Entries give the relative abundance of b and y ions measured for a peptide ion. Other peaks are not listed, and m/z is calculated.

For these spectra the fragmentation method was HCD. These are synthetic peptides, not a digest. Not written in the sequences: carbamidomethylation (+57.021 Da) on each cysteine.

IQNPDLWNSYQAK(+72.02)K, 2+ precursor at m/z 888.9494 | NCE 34
147.113 174 y1
242.150 999 b2
347.229 440 y2
356.193 230 b3
418.266 331 y3
546.325 165 y4
681.357 50 b6
709.388 223 y5
796.420 291 y6
910.463 493 y7
1096.542 498 y8
1209.626 310 y9
1324.653 129 y10
1421.706 490 y11
1535.749 156 y12

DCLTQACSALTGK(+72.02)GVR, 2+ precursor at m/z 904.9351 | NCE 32
175.119 999 y1
331.209 291 y3
588.346 419 y5
689.394 599 y6
710.864 115 y13^2
802.478 612 y7
849.323 80 b7
873.515 549 y8
960.547 391 y9
1120.476 95 b10
1191.615 114 y11
1535.683 85 b14
1693.836 29 y15

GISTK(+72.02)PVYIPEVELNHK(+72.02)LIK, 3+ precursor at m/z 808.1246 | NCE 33
147.113 90 y1
171.113 176 b2
187.144 18 y3^2
258.145 114 b3
260.197 45 y2
359.193 44 b4
373.281 34 y3
559.309 28 b5
573.397 47 y4
696.398 332 y11^2
710.456 44 y5
752.940 65 y12^2
824.499 67 y6
834.472 48 y13^2
932.533 117 y15^2
937.583 56 y7
1066.625 81 y8
1165.694 43 y9
1294.737 43 y10
1391.789 999 y11
1504.873 77 y12
1667.937 55 y13

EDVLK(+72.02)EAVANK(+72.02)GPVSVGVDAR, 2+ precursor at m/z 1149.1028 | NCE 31
175.119 227 y1
245.077 134 b2
246.156 707 y2
344.145 173 b3
361.183 352 y3
457.229 150 b4
460.251 72 y4
517.273 863 y5
616.341 174 y6
657.345 321 b5
671.348 105 b11^2
671.360 105 y13^2
703.373 362 y7
786.388 213 b6
802.442 28 y8
857.425 520 b7
899.495 281 y9
956.516 999 y10
977.534 8 y18^2
1026.528 51 b19^2
1027.531 158 b9
1141.573 320 b10
1156.632 218 y11
1270.675 302 y12
1341.690 644 b11
1341.712 644 y13
1398.711 34 b12
1440.781 52 y14
1511.818 109 y15
1640.860 93 y16

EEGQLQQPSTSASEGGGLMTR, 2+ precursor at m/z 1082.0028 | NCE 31
175.119 550 y1
276.167 53 y2
407.207 83 y3
444.173 197 b4
634.334 126 y6
685.315 31 b6
691.356 219 y7
813.374 44 b7
820.398 66 y8
907.430 190 y9
1065.499 734 y11
1098.506 71 b10
1166.547 178 y12
1253.579 60 y13
1350.632 999 y14
1478.690 658 y15
1606.749 46 y16
1719.833 137 y17

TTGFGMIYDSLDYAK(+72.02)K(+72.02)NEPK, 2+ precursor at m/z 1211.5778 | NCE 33
147.113 114 y1
203.103 278 b2
244.166 823 y2
260.124 177 b3
464.214 138 b5
487.251 624 y4
595.254 257 b6
687.367 999 y5
708.339 162 b7
887.483 545 y6
958.520 571 y7
1121.584 562 y8
1236.611 396 y9
1349.695 199 y10
1436.727 256 y11
1551.754 350 y12
1714.817 322 y13

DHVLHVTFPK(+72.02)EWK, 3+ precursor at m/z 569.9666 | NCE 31
127.050 27 b2^2
147.113 344 y1
253.093 693 b2
301.656 617 b5^2
333.192 443 y2
351.190 250 b6^2
352.162 404 b3
380.205 354 y5^2
401.714 355 b7^2
453.740 57 y6^2
462.235 218 y3
465.246 508 b4
475.248 223 b8^2
504.263 50 y7^2
523.775 25 b9^2
553.798 17 y8^2
602.305 827 b5
622.327 105 y9^2
662.351 112 y4
678.869 61 y10^2
688.354 36 b11^2
701.373 97 b6
728.403 266 y11^2
759.404 999 y5
781.394 99 b12^2
796.933 9 y12^2
802.421 22 b7
906.472 390 y6
949.489 120 b8
1007.520 529 y7
1106.588 79 y8
1243.647 6 y9
1246.658 29 b10

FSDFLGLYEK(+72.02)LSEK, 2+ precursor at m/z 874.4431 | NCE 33
147.113 79 y1
235.108 234 b2
276.155 31 y2
350.135 697 b3
363.187 216 y3
476.271 184 y4
497.203 76 b4
610.287 23 b5
667.309 17 b6
676.388 219 y5
693.353 12 b11^2
780.393 11 b7
805.430 196 y6
968.494 408 y7
1081.578 175 y8
1138.599 999 y9
1251.683 283 y10
1398.751 77 y11
1513.778 58 y12
1600.810 18 y13
1601.773 16 b13

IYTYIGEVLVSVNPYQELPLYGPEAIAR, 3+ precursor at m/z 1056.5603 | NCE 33
175.119 30 y1
246.156 22 y2
277.155 56 b2
359.240 14 y3
378.202 50 b3
430.277 41 y4
438.732 4 y8^2
541.266 42 b4
543.801 34 y10^2
559.320 4 y5
600.343 4 y11^2
654.350 28 b5
656.373 58 y6
711.371 7 b6
713.394 204 y7
840.414 31 b7
858.951 6 y15^2
876.457 154 y8
939.482 82 b8
989.541 47 y9
1052.566 40 b9
1058.557 4 y19^2
1086.594 999 y10
1151.635 23 b10
1199.678 94 y11
1238.667 4 b11
1328.721 76 y12
1456.779 58 y13
1619.843 15 y14
1716.896 41 y15
1830.938 8 y16

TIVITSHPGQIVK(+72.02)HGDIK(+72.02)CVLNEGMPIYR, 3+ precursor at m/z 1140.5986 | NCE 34
175.119 303 y1
215.139 999 b2
314.207 756 b3
338.182 216 y2
427.292 149 b4
548.319 615 y4
736.381 400 y6
752.430 120 b7
792.449 86 b14^2
865.424 179 y7
878.473 252 b16^2
935.015 148 b17^2
979.467 466 y8
1035.073 173 b18^2
1092.551 435 y9
1147.647 111 b11
1191.619 255 y10
1246.715 136 b12

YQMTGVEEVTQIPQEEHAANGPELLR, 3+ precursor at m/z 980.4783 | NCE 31
175.119 174 y1
288.203 11 y2
292.129 999 b2
401.287 39 y3
423.170 190 b3
524.217 49 b4
539.294 62 y10^2
581.239 41 b5
627.382 12 y5
668.336 53 y12^2
680.307 42 b6
684.404 77 y6
732.365 9 y13^2
780.892 510 y14^2
798.447 88 y7
837.434 188 y15^2
869.484 205 y8
938.392 7 b8
940.521 97 y9
951.987 150 y17^2
1001.521 92 y18^2
1066.043 80 y19^2
1077.580 155 y10
1130.564 112 y20^2
1138.509 16 b10
1180.098 6 y21^2
1206.623 88 y11
1208.609 85 y22^2
1259.133 49 y23^2
1266.567 7 b11
1324.653 68 y24^2
1335.665 40 y12
1379.651 6 b12
1383.158 26 b25^2
1388.682 6 y25^2
1463.724 28 y13
1560.776 634 y14
1673.861 45 y15
1801.919 17 y16
1902.967 27 y17

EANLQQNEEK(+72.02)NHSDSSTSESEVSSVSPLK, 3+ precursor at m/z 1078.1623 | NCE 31
147.113 165 y1
201.087 93 b2
315.130 999 b3
357.250 356 y3
428.214 412 b4
444.282 379 y4
543.350 13 y5
556.273 56 b5
630.382 127 y6
684.331 74 b6
717.414 145 y7
798.374 57 b7
816.483 152 y8
927.417 24 b8
931.934 35 y18^2
945.525 189 y9
988.956 104 y19^2
1032.557 212 y10
1036.444 43 b18^2
1089.014 18 y20^2
1100.965 68 b19^2
1161.600 31 y11
1218.056 116 y22^2
1248.632 96 y12
1275.078 37 y23^2
1339.107 176 y24^2
1345.568 23 b24^2
1349.679 8 y13
1395.103 398 b25^2
1403.136 163 y25^2
1523.744 54 y15
1638.771 15 y16
1725.802 22 y17
1796.768 16 b15
1862.861 23 y18